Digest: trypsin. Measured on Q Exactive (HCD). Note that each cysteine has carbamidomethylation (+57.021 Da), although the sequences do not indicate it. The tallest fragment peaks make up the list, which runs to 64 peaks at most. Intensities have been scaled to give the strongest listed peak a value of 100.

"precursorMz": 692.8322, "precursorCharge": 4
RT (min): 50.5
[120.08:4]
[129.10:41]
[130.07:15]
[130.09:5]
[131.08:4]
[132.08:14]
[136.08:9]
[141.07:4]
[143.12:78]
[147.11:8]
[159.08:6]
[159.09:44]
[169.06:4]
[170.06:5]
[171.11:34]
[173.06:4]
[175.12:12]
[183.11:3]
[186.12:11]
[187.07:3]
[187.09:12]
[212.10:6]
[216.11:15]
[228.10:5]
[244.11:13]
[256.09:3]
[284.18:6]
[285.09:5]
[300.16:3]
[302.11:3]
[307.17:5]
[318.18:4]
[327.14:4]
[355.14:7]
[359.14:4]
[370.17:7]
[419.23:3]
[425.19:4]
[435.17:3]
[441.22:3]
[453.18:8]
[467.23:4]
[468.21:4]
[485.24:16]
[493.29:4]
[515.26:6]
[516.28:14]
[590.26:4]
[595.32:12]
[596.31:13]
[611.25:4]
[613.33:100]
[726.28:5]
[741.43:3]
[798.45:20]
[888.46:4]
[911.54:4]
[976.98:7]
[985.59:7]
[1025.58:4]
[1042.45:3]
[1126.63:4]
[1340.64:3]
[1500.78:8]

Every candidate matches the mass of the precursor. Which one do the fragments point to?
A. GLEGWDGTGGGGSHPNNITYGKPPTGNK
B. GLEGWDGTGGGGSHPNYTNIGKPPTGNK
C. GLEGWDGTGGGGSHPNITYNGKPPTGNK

GLEGWDGTGGGGSHPNYTNIGKPPTGNK (B).

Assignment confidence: 0.99
Peak identities:
613.33  y6
143.12  a2
159.09  immonium W
129.10  y1-18
171.11  b2
798.45  y8
216.11  int. GW-28
516.28  y5
244.11  int. GW
596.31  y6-17
595.32  y6-18
186.12  int. GK
136.08  immonium Y
1500.78  y14
147.11  y1
370.17  int. PTGN
976.98  y20^2+
212.10  int. PN
159.08  int. GT
130.09  y1-17
307.17  y6^2+
467.23  int. PPTGN
173.06  int. DG
1025.58  y10
359.14  int. GWD
131.08  y2^2+
141.07  int. GT-18
911.54  y9
318.18  y3
590.26  int. PNYTN
1126.63  y11
169.06  int. EG-18
187.07  int. EG
741.43  y7
300.16  b3
419.23  y4
302.11  int. WD